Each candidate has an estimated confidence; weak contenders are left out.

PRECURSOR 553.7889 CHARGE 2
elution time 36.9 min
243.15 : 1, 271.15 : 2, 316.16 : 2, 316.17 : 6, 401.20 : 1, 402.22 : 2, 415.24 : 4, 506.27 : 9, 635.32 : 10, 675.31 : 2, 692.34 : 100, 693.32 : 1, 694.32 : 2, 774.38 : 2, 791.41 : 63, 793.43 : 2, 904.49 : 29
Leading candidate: AMLVGESLMR (99%)
Modifications: none
Elemental formula: C46H83N13O14S2
Monoisotopic mass: 1105.5624 Da
Mass error: +0.8 ppm
Cleavages seen: 5 of 9
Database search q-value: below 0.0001
Source protein: Indole-3-glycerol phosphate synthase (trpC, B8GWP9)
Position in protein: 240-249
Organism: Caulobacter vibrioides
Annotation:
m/z 692.34: y6
m/z 791.41: y7
m/z 904.49: y8
m/z 635.32: y5
m/z 506.27: y4
m/z 316.17: b3
m/z 415.24: b4
m/z 675.31: y6-NH3
m/z 774.38: y7-NH3
m/z 402.22: y3-NH3

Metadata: Sample species: Caulobacter vibrioides NA1000. Conditions of this sample: strain: NA1000; medium: PYE. The digesting enzyme was trypsin. Mass spectrometer: timsTOF Pro.